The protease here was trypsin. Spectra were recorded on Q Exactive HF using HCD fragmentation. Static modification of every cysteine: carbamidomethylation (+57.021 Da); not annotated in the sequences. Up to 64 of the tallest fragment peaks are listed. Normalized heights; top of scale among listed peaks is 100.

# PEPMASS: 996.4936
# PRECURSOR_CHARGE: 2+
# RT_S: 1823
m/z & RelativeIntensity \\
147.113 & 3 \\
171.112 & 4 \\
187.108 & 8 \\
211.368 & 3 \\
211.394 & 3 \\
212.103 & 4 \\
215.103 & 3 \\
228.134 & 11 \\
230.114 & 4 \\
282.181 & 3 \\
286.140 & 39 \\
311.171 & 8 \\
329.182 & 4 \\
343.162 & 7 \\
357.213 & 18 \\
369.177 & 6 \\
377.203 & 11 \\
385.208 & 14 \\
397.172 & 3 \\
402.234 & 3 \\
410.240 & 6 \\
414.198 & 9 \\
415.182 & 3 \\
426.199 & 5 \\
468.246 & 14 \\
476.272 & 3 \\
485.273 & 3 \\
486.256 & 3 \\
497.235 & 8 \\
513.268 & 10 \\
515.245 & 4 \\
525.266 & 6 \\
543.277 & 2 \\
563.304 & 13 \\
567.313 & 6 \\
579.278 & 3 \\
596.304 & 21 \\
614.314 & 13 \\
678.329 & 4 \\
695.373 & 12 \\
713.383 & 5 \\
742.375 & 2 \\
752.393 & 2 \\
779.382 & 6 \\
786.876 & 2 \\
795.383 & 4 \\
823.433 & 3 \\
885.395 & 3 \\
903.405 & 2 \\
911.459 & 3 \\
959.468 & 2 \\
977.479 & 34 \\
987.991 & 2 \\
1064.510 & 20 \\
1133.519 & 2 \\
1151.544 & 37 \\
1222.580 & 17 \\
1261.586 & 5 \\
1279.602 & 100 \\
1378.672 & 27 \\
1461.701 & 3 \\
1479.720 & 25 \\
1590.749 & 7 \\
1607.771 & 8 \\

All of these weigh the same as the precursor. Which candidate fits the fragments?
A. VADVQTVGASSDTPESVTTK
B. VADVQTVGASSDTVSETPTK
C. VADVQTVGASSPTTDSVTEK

VADVQTVGASSPTTDSVTEK, choice C. Matched b and y ions: 15 for A, 15 for B and 20 for C.

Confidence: 99%
Explained peaks: 147.113 (y1 +K), 377.203 (y3 +TE), 476.272 (y4 +V), 563.304 (y5 +S), 678.329 (y6 +D), 779.382 (y7 +T), 977.479 (y9 +PT), 1064.510 (y10 +S), 1151.544 (y11 +S), 1222.580 (y12 +A), 1279.602 (y13 +G), 1378.672 (y14 +V), 1479.720 (y15 +T), 1607.771 (y16 +Q), 171.112 (b2 +VA), 286.140 (b3 +D), 385.208 (b4 +V), 513.268 (b5 +Q), 614.314 (b6 +T), 713.383 (b7 +V), 959.468 (y9-H2O), 1261.586 (y13-H2O), 1461.701 (y15-H2O), 1590.749 (y16-NH3), 795.383 (y16-H2O^2+), 596.304 (b6-H2O), 695.373 (b7-H2O), 752.393 (b8-H2O), 823.433 (b9-H2O), 357.213 (a4), 485.273 (a5), 187.108 (internal SV), 212.103 (internal QT-H2O), 215.103 (internal DV), 228.134 (internal VQ), 230.114 (internal QT), 311.171 (internal VQT-H2O), 329.182 (internal VQT), 343.162 (internal DVQ), 414.198 (internal ADVQ), 415.182 (internal PTTD)